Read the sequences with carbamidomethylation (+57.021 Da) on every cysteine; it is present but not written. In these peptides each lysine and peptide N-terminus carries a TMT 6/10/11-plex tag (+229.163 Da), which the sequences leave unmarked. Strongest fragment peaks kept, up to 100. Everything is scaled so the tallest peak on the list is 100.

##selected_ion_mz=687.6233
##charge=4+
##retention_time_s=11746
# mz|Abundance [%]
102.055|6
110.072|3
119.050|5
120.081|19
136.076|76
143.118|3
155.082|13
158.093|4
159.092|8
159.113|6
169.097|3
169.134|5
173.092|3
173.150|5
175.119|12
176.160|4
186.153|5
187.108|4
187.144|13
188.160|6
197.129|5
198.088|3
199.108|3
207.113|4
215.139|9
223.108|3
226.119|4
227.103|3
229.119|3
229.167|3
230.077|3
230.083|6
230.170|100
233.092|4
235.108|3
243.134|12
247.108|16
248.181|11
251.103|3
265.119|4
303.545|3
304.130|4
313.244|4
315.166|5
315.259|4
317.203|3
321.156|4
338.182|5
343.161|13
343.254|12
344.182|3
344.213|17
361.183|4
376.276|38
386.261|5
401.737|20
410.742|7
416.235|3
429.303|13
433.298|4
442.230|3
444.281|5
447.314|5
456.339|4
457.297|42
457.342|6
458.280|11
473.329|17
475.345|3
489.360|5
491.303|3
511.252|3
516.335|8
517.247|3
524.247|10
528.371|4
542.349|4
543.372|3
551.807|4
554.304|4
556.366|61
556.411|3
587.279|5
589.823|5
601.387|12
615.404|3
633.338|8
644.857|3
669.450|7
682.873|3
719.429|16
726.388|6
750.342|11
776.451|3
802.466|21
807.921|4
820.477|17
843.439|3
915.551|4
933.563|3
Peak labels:
338.18 → y(2) +RY
524.25 → y(4) +GE
750.34 → y(6) +PE
554.30 → y(7)(2+) +K
589.82 → y(8)(2+) +A
633.34 → y(9)(2+) +S
682.87 → y(10)(2+) +V
726.39 → y(11)(2+) +S
807.92 → y(12)(2+) +Y
843.44 → y(13)(2+) +A
344.21 → b(1) +N
457.30 → b(2) +L
556.37 → b(3) +V
719.43 → b(4) +Y
820.48 → b(5) +T
933.56 → b(6) +L
321.16 → y(2)-17
802.47 → b(5)-18
915.55 → b(6)-18
429.30 → a(2)
528.37 → a(3)
344.18 → int TLE
516.34 → int SAK
615.40 → int VSAK
102.06 → imm E
136.08 → imm Y
230.17 → whole tag
Peptide candidates:
1. NLVYTLEAYSVSAKPEGERY (confidence 99%)
Modifications: only the fixed ones
Formula: C119[13C]8H197N27[15N]2O38
Mass error: +2.1 ppm
Bonds covered: 16 of 19
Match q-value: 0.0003
Protein match: Multifunctional fusion protein (rbcS, Q4G3F3)
Protein positions: 120-139
Species: Emiliania huxleyi

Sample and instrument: The biological material was derived from Emiliania huxleyi. Quantitative TMT proteomics of whole-cell Emiliania huxleyi proteome over a 24 hour light/dark cycle, and comparing calcifying C-cells with non-calcifying N-cells. The design samples time points across the diel cycle. Digestion of the proteins employed trypsin. Acquired on Q Exactive HF with HCD.